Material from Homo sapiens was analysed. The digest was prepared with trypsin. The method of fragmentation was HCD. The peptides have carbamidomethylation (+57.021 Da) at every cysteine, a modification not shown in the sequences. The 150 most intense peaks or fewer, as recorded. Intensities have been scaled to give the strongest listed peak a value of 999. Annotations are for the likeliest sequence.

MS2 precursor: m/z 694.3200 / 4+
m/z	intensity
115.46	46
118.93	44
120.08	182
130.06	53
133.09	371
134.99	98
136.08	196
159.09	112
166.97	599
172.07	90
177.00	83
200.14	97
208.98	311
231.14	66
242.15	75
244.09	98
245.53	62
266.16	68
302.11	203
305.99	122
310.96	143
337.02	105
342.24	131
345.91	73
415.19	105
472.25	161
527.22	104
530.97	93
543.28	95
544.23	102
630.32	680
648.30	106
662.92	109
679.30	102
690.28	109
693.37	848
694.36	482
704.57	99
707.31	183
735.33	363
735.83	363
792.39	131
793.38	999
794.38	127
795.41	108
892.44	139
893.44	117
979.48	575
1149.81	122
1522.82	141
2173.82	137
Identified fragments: 120.08 [immonium F]; 136.08 [immonium Y]; 159.09 [immonium W]; 242.15 [internal LQ]; 244.09 [internal EN]; 266.16 [y2-18]; 302.11 [b2]; 415.19 [b3]; 472.25 [y4]; 543.28 [y5]; 630.32 [y6]; 679.30 [a5]; 707.31 [b5]; 735.83 [y14^2+]; 792.39 [y15^2+]; 793.38 [y7]; 794.38 [y7 isotope]; 892.44 [y8]; 893.44 [y8 isotope]; 979.48 [y9]
First choice: WDLEYLQENIGN(deam)GDFSVYSASTHK
P(correct): 40%
Close rivals: WDLEYLQEN(deam)IGNGDFSVYSASTHK (confidence 30%); WDLEYLQ(deam)ENIGNGDFSVYSASTHK (confidence 15%)
Same sequence; the site is what is uncertain.
From protein: Hypoxia-inducible factor 1-alpha inhibitor (HIF1AN, Q9NWT6); Neutral mass: 2773.251 Da